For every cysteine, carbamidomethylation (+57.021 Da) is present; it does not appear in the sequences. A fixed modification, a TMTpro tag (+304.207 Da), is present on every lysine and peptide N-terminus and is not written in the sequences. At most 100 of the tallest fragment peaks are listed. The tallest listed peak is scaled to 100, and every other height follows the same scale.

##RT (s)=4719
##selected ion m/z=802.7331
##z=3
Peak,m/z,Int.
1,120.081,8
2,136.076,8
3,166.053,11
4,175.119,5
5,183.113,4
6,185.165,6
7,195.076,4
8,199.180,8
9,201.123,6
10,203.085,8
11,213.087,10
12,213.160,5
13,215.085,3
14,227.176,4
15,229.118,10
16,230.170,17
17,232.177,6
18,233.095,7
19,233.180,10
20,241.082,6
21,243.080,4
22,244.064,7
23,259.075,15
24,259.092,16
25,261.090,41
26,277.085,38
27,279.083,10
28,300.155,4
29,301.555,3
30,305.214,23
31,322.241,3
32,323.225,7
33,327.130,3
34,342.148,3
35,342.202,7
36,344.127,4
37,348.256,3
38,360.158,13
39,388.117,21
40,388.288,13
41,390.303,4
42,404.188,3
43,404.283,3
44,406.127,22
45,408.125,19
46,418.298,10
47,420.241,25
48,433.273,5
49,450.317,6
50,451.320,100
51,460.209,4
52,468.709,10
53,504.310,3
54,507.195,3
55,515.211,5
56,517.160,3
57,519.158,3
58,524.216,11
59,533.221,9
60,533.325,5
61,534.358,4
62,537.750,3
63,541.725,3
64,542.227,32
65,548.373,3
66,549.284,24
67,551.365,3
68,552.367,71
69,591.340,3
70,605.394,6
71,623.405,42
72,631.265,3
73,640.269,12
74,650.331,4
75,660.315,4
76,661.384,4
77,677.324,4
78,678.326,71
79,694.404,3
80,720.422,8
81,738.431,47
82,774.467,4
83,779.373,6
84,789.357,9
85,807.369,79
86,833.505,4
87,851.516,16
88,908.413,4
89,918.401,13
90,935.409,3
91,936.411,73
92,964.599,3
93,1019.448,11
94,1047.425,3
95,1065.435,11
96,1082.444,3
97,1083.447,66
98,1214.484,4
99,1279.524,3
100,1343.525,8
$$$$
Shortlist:
* DEEEEM[Oxidation]MEVLLDATK (confidence 99%)
Modifications: oxidation on M6
Bonds covered: 14 of 14
From protein: Tenascin-R (Tnr, Q05546)
Position in protein: 811-825
Precursor neutral mass: 2405.177 Da
Residues the ladder does not order: none
Identified fragments: 451.32 y1 | 552.37 y2 | 623.41 y3 | 738.43 y4 | 851.52 y5 | 964.60 y6 | 420.24 b1 | 549.28 b2 | 678.33 b3 | 807.37 b4 | 936.41 b5 | 1083.45 b6 | 1214.48 b7 | 1343.53 b8 | 534.36 y2-H2O | 605.39 y3-H2O | 720.42 y4-H2O | 833.51 y5-H2O | 660.32 b3-H2O | 789.36 b4-H2O | 918.40 b5-H2O | 1019.45 b6-CH4SO | 1065.44 b6-H2O | 1279.52 b8-CH4SO | 650.33 a3 | 779.37 a4 | 908.41 a5 | 185.17 VL-CO internal | 199.18 LL-CO internal | 201.12 EV-CO internal | 213.16 VL internal | 227.18 LL internal | 229.12 EV internal | 233.10 ME-CO internal | 241.08 EE-H2O internal | 243.08 ME-H2O internal | 259.08 EM[Oxidation]-H2O internal | 259.09 EE internal | 261.09 ME internal | 277.09 EM[Oxidation] internal | 279.08 M[Oxidation]M internal | 300.16 LDA internal | 342.15 MEV-H2O internal | 342.20 EVL internal | 360.16 MEV internal | 388.12 EEM[Oxidation]-H2O internal | 406.13 EEM[Oxidation] internal | 408.13 EM[Oxidation]M internal | 507.20 M[Oxidation]MEV internal | 305.21 intact tag

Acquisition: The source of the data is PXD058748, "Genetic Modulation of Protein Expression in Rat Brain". In terms of species, the sample is from Rattus norvegicus. Conditions of this sample: material: whole brain. Protein cleavage by trypsin. Mass spectrometer Orbitrap Fusion, fragmentation HCD.